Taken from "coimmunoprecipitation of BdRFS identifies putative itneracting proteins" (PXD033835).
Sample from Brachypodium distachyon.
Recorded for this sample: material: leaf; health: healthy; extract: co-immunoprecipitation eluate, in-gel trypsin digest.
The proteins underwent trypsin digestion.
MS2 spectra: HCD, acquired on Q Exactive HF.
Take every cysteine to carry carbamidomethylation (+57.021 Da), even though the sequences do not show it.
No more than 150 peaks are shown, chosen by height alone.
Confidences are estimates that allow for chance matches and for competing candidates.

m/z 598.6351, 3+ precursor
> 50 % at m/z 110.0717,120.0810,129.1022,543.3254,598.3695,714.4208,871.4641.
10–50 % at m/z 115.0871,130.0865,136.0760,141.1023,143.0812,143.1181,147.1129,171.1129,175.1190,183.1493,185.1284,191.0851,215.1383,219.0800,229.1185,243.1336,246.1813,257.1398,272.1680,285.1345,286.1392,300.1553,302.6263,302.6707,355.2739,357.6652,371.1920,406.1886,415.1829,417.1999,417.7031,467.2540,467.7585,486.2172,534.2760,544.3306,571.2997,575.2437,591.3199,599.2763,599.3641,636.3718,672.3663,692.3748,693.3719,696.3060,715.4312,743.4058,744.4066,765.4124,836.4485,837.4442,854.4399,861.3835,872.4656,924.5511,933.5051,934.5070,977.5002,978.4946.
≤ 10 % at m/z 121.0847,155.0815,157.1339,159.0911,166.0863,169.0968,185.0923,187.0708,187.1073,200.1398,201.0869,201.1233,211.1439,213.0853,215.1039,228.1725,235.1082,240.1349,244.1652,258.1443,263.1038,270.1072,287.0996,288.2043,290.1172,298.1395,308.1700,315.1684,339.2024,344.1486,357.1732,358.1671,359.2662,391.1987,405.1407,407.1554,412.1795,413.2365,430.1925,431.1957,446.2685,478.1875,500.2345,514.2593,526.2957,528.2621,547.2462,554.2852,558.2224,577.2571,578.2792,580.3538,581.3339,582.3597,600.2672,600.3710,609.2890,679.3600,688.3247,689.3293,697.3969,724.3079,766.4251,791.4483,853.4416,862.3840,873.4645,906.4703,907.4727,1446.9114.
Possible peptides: {"HFKGEDFPAENYIVK": "99%"}
Monoisotopic mass: 1792.8784 Da | Intensity explained: 33% | Taxon: Brachypodium distachyon
Matched peaks: y(1) = 147.1129; y(2) = 246.1813; y(3) = 359.2662; y(5) = 636.3718; y(6) = 765.4124; y(7) = 836.4485; y(8) = 933.5051; y(8)^2 = 467.2540; b(2) = 285.1345; b(3) = 413.2365; b(5)^2 = 300.1553; b(6)^2 = 357.6652; b(7) = 861.3835; y(1)-H2O = 129.1022; y(1)-NH3 = 130.0865; y(2)-H2O = 228.1725; b(6)-H2O = 696.3060; a(2) = 257.1398; internal PAE = 298.1395; internal KGE = 315.1684; internal NYI = 391.1987; internal ENY = 407.1554; internal PAEN = 412.1795; internal KGED = 430.1925; internal DFPA = 431.1957; internal PAENY = 575.2437; imm H = 110.0717; imm F = 120.0810; imm Y = 136.0760; imm F+i = 121.0847; b(2)+i = 286.1392; b(6)^2+i = 358.1671; y(8)^2+i = 467.7585; y(7)+i = 837.4442; b(7)+i = 862.3840; y(8)+i = 934.5070